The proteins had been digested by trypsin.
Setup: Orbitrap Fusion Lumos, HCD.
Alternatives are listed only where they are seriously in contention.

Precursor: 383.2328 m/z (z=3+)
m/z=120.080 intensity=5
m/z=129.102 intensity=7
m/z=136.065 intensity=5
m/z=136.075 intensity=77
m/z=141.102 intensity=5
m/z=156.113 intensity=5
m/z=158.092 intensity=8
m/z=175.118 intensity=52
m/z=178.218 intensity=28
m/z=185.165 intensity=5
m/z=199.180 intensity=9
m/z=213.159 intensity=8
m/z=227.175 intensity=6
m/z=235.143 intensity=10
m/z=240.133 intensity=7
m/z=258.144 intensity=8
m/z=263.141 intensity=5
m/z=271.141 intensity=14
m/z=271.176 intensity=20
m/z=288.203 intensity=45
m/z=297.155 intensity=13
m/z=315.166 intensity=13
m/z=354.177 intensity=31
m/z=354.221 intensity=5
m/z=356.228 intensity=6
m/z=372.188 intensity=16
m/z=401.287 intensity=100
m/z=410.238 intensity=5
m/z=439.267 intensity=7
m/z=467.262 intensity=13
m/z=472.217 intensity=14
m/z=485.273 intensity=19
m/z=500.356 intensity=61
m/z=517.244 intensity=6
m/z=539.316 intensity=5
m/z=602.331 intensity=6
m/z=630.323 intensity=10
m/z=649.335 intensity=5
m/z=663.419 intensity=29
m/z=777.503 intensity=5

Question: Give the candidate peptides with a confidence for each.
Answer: EK[GG]IYVLLR
Posterior probability: 99%
Lower-ranked matches: none found

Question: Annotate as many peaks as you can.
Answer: 175.118 (y1), 288.203 (y2), 401.287 (y3), 500.356 (y4), 663.419 (y5), 372.188 (b2), 485.273 (b3), 158.092 (y1-NH3), 271.176 (y2-NH3), 354.177 (b2-H2O), 467.262 (b3-H2O), 630.323 (b4-H2O), 185.165 (int. VL-CO), 199.180 (int. LL-CO), 213.159 (int. VL), 227.175 (int. LL), 235.143 (int. YV-CO), 263.141 (int. YV), 356.228 (int. K[GG]I), 136.075 (immonium Y)

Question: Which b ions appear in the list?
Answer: b2 and b3.

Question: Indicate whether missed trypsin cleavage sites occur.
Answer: Zero missed sites.